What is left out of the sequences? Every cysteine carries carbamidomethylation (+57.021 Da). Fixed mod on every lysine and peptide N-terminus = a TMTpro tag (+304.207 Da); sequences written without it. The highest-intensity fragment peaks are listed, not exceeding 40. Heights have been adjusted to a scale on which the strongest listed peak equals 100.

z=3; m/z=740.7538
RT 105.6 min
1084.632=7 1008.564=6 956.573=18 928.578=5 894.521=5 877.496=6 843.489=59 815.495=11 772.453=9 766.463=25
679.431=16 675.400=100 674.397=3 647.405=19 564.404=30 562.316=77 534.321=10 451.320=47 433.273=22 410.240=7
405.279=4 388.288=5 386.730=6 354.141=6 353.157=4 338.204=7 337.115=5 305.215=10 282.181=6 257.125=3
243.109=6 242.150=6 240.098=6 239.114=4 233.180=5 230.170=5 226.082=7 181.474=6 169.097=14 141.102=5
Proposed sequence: QELPALQQNQSDLK, firm
Mods: only the fixed ones; Mass error: -0.5 ppm; Matched intensity: 88%; Bonds covered: 13 of 13; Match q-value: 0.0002; Source protein: Actin cross-linking family 7 (Macf1, B1ARU4); Residues: 3607-3620; Protein's organism: Mus musculus; Observed mass: 2219.240 Da
Ion assignments: b3 at 675.40, b2 at 562.32, b5 at 843.49, y1 at 451.32, y2 at 564.40, y4 at 766.46, b1 at 433.27, a3 at 647.41, b6 at 956.57, y3 at 679.43, int. PA at 169.10, a5 at 815.50, a2 at 534.32, whole tag at 305.22, b4 at 772.45, b7 at 1084.63, int. PALQ at 410.24, int. QN at 243.11, int. LQ at 242.15, int. LPA at 282.18, y6 at 1008.56, y5-17 at 877.50, a6 at 928.58, y5 at 894.52, int. PA-28 at 141.10, a1 at 405.28, int. QQ at 257.13

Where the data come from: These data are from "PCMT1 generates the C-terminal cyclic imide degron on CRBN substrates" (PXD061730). The study's record names Homo sapiens and Mus musculus. The sample: run type: fraction series; material: hippocampus; tmt channels: wild type and Crbn knockout mice (4 each); fraction: 4. Protein digestion was performed with trypsin. Mass spectrometer Orbitrap Eclipse, fragmentation HCD.